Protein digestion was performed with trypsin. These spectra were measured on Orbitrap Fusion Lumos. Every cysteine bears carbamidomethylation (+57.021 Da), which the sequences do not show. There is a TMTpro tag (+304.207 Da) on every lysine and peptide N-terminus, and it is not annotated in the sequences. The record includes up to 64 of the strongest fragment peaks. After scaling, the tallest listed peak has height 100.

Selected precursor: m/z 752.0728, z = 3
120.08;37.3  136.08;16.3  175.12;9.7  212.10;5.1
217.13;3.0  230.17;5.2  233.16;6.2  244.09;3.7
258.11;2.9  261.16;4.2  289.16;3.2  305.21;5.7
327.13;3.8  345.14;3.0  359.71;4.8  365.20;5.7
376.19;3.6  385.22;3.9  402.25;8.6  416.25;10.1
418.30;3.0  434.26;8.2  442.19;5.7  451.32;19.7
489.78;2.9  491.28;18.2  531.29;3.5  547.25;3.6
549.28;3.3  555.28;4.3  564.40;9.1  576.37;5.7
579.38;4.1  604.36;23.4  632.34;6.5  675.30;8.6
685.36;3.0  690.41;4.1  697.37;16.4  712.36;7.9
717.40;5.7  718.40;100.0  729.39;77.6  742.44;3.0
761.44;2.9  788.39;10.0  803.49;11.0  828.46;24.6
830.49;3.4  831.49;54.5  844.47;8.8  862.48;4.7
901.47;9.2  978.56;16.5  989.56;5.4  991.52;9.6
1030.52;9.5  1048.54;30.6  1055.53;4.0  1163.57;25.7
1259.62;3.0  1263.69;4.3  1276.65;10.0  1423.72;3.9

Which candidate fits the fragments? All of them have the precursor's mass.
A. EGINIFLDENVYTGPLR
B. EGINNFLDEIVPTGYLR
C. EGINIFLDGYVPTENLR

Pick C, EGINIFLDGYVPTENLR. Matching b and y ions: 12 for A, 5 for B and 20 for C.

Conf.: 99%
Peak assignments:
120.08	imm F
136.08	imm Y
175.12	y(1)
233.16	internal IF-CO
244.09	internal EN
261.16	internal IF
305.21	whole tag
327.13	internal TEN-H2O
345.14	internal TEN
365.20	y(6)++
376.19	internal FLD
385.22	y(3)-NH3
402.25	y(3)
434.26	b(1)
442.19	internal PTEN
491.28	b(2)
531.29	y(4)
555.28	internal PTENL
576.37	a(3)
604.36	b(3)
632.34	y(5)
690.41	a(4)
712.36	y(12)++
718.40	b(4)
729.39	y(6)
803.49	a(5)
828.46	y(7)
831.49	b(5)
978.56	b(6)
991.52	y(8)
1048.54	y(9)
1163.57	y(10)
1259.62	y(11)-NH3
1263.69	b(9)
1276.65	y(11)
1423.72	y(12)